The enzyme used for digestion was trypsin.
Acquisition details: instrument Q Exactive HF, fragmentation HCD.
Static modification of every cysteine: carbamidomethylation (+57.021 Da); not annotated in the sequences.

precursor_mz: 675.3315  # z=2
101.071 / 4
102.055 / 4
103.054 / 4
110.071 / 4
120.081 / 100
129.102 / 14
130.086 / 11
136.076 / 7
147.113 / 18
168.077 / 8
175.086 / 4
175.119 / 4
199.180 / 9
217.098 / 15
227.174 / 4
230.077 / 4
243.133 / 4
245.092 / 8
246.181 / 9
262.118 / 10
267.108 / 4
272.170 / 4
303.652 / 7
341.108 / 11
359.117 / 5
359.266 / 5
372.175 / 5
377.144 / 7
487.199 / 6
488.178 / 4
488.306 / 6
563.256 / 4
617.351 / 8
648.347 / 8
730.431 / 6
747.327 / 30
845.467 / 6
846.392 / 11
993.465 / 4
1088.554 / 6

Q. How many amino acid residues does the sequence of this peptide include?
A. It contains 11 residues.

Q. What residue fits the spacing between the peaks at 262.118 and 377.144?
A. A gap of 115.026 fits aspartate (D), residue mass 115.027.

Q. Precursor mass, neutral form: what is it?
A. That works out to 1348.648 Da: (m/z − 1.00728) × 2.

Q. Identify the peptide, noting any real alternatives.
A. FNDQDIEEIVK [99%]

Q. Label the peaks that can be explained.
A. 120.081 imm(F); 147.113 y1; 129.102 y1-H2O; 130.086 y1-NH3; 262.118 b2; 246.181 y2; 617.351 y5; 245.092 b2-NH3; 377.144 b3; 845.467 y7; 1088.554 y9; 488.306 y4; 730.431 y6; 487.199 b4-H2O; 359.117 internal DQD; 372.175 internal IEE; 359.266 y3; 101.071 imm(Q); 488.178 b4-NH3; 230.077 internal ND; 243.133 internal IE; 102.055 imm(E)

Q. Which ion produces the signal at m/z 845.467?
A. It is y7 at m/z 845.467: the last 7 residues (DIEEIVK), charge 1+.

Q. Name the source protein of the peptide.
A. RNA polymerase-associated protein RTF1 homolog (RTF1, Q92541, Homo sapiens), residues 487 to 497.